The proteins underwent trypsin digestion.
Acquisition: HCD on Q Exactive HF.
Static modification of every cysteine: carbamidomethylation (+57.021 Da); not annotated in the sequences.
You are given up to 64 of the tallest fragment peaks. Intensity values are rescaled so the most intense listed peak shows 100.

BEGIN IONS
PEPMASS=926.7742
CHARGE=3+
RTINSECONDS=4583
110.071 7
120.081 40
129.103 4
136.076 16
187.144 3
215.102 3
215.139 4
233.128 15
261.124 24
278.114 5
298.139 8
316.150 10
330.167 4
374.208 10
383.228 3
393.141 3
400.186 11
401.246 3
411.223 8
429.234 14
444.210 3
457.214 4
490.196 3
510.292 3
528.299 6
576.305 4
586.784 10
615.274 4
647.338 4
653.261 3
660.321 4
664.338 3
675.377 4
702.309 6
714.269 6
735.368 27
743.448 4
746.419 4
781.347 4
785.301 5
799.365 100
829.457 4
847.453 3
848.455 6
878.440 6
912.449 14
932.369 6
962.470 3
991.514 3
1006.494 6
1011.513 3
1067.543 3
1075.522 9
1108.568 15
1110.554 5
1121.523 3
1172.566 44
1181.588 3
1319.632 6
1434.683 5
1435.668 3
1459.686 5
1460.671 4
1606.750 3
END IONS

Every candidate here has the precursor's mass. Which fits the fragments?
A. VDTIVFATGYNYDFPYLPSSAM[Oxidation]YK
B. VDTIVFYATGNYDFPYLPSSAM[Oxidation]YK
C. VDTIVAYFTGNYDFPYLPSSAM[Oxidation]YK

A
A count of matched b and y ions gives 23 for A, 21 for B and 20 for C.

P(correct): 99%
What each peak is:
120.08: immonium F
129.10: y1-H2O
136.08: immonium Y
187.14: int. TI-CO
215.10: b2
215.14: int. TI
233.13: int. PY-CO
261.12: int. PY
278.11: int. YN
298.14: b3-H2O
316.15: b3
330.17: int. DTI
374.21: int. PYL
393.14: int. NYD
400.19: y7++
411.22: b4-H2O
429.23: b4
457.21: y3
490.20: int. PSSAM[Oxidation]
510.29: b5-H2O
528.30: b5
586.78: y10++
615.27: y5
653.26: int. PSSAM[Oxidation]Y
660.32: y11++
675.38: b6
702.31: y6
735.37: y7-CH4SO
746.42: b7
781.35: y7-H2O
799.37: y7
829.46: b8-H2O
847.45: b8
848.46: y8-CH4SO
912.45: y8
1011.51: y9-CH4SO
1067.54: b10
1075.52: y9
1108.57: y10-CH4SO
1172.57: y10
1181.59: b11
1319.63: y11
1434.68: y12
1459.69: b13
1606.75: b14